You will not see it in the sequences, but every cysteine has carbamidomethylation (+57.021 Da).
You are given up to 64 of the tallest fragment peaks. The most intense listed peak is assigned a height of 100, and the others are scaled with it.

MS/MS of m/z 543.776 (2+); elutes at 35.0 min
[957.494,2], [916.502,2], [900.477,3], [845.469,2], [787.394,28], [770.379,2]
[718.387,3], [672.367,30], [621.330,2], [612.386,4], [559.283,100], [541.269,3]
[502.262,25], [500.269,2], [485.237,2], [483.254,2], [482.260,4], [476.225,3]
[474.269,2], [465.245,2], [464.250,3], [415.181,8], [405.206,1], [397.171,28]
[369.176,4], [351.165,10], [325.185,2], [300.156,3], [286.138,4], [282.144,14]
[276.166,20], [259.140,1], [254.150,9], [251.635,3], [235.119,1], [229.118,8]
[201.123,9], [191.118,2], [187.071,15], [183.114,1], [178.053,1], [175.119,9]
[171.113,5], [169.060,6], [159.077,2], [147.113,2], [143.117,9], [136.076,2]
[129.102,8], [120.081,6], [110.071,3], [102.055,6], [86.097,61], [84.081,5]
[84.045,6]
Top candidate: EGLDIGPETR
ID confidence: 99%
Modified residues: none
Backbone bonds with an ion: 9 of 9
Taxon: Amycolatopsis mediterranei
Neutral mass: 1085.537 Da
Order not fixed by the main ion series: none
Annotation:
ion	m/z
y1	175.119
y2	276.166
y3	405.206
y4	502.262
y5	559.283
y6	672.367
y7	787.394
y8	900.477
y9	957.494
b2	187.071
b3	300.156
b4	415.181
y2-NH3	259.140
y4-NH3	485.237
y5-H2O	541.269
b2-H2O	169.060
b3-H2O	282.144
b4-H2O	397.171
a1	102.055
a2	159.077
internal GL-CO	143.117
internal GL	171.113
internal LD-CO	201.123
internal LD	229.118
internal GLD	286.138
imm E-H2O	84.045
imm L/I	86.097

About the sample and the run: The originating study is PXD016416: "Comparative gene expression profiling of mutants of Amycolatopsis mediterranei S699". This sample is of Amycolatopsis mediterranei S699 origin. The proteins were cleaved with trypsin. Run on Q Exactive.